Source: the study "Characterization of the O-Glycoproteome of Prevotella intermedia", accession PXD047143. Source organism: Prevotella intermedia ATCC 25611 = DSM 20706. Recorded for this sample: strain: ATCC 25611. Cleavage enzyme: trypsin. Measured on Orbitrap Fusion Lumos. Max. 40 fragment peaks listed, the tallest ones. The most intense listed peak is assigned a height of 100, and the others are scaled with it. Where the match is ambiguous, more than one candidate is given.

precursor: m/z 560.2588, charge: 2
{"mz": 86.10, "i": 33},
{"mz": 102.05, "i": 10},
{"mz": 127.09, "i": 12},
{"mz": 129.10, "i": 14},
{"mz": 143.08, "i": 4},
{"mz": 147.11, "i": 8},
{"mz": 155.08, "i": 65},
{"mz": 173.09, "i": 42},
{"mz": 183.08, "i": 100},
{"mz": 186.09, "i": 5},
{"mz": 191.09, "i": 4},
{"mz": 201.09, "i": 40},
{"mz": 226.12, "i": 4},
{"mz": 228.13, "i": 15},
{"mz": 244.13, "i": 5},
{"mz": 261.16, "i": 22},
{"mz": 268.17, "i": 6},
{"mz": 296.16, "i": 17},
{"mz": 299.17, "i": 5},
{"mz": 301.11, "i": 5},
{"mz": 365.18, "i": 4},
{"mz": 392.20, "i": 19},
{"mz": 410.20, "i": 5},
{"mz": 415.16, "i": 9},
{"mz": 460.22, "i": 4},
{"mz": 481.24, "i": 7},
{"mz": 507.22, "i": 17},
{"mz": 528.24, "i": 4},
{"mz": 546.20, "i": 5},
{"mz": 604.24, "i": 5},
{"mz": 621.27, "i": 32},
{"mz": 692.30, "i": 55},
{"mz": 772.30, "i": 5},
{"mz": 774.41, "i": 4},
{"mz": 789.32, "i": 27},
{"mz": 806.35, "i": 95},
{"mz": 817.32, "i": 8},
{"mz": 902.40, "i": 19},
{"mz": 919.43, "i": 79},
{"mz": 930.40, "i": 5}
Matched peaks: y1+ +K at 147.11; y2+ +N at 261.16; y3+ +M at 392.20; y4+ +D at 507.22; y5+ +N at 621.27; y6+ +A at 692.30; y7+ +N at 806.35; y8+ +L at 919.43; y8++ at 460.22; b2+ +(ac)-SA at 201.09; y1-H2O+ at 129.10; y2-NH3+ at 244.13; y5-NH3+ at 604.24; y7-NH3+ at 789.32; y8-NH3+ at 902.40; b2-H2O+ at 183.08; b3-H2O+ at 296.16; b4-H2O+ at 410.20; b5-H2O+ at 481.24; a1+ at 102.05; a2+ at 173.09; internal NA at 186.09; internal LN at 228.13; internal ALN at 299.17; internal AND at 301.11; internal NAND at 415.16; immonium L/I at 86.10
Best hit: (ac)-SALNANDMNK [fair]
Precursor neutral mass: 1118.503 Da